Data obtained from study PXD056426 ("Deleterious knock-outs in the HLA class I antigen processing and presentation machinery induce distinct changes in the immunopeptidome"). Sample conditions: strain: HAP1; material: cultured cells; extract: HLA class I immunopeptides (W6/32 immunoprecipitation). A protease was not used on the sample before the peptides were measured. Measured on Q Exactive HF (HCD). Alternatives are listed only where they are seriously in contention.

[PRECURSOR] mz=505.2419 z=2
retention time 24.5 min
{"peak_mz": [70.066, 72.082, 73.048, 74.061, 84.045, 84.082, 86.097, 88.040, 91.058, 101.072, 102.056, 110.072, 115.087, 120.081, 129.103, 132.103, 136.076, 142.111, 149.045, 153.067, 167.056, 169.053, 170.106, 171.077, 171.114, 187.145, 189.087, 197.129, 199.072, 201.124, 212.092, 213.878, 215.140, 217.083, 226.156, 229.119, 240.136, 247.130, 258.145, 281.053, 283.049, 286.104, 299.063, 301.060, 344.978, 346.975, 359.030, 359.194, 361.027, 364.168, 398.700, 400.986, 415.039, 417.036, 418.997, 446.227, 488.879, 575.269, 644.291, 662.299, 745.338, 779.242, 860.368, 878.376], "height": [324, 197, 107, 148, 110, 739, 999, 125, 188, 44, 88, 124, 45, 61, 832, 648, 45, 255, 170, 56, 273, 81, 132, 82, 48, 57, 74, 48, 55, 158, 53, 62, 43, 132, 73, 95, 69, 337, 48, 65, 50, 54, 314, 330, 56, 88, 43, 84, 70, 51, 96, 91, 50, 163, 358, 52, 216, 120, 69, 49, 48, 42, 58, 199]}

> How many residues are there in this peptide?
A total of 9 residues.

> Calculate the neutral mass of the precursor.
1008.469 Da = 2 × (m/z − 1.00728).

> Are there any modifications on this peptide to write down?
No, there is none to report.

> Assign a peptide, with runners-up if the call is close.
KETSESTDL - 99%

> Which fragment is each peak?
74.061 is imm T, 84.045 is imm E-H2O, 84.082 is imm K-NH3, 86.097 is imm L/I, 88.040 is imm D, 102.056 is imm E, 132.103 is y1, 229.119 is y2-H2O, 240.136 is b2-H2O, 247.130 is y2, 258.145 is b2, 359.194 is b3, 446.227 is b4, 575.269 is b5, 644.291 is b6-H2O, 662.299 is b6, 745.338 is b7-H2O, 860.368 is b8-H2O, 878.376 is b8

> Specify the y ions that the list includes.
y1 and y2.